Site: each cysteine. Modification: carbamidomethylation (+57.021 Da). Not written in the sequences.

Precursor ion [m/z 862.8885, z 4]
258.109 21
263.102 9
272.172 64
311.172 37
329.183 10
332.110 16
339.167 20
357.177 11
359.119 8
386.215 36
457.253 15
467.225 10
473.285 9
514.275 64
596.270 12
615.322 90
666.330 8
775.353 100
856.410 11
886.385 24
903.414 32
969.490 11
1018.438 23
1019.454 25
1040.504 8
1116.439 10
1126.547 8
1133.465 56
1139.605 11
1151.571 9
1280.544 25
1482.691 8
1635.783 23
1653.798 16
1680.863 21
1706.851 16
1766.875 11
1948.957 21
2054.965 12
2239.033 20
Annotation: 258.11 [b(3)+], 263.10 [int(DF)], 272.17 [y(2)+], 329.18 [a(4)+], 332.11 [int(SED)], 339.17 [b(4)-H2O+], 357.18 [b(4)+], 359.12 [int(DDQ)], 386.22 [y(3)+], 457.25 [y(4)+], 467.23 [b(5)-H2O+], 514.28 [y(5)+], 596.27 [b(6)-H2O+], 615.32 [y(6)+], 775.35 [y(7)+], 886.39 [y(8)-NH3+], 903.41 [y(8)+], 1018.44 [y(9)+], 1116.44 [y(10)-NH3+], 1133.47 [y(10)+], 1280.54 [y(11)+], 1482.69 [b(14)+], 1635.78 [b(15)-H2O+], 1653.80 [b(15)+], 1766.88 [b(16)+]
Possible identities:
1) EAGVQEADFLAHVDK(carb)LSEDAFDDQCTGANPR, probability 90%
Modified residues: carbamylation on K15
Chemical formula: C144H218N42O55S
Theoretical neutral mass: 3447.5273 Da
Error: -0.7 ppm
Share of listed intensity explained: 76%
Bonds covered: 15 of 30
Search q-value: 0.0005
Measured neutral mass: 3447.525 Da

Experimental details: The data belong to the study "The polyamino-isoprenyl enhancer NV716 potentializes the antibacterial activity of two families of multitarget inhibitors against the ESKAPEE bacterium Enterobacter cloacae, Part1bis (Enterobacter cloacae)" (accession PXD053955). The sample was sourced from Enterobacter cloacae. Recorded for this sample: strain: ATCC 23355; material: cell lysate; extract: streptavidin enrichment of click-labelled proteins. The peptides come from proteins digested with trypsin. MS/MS acquired on Q Exactive Plus. Where isotope peaks gave a fragment's charge, it was converted to its singly charged m/z.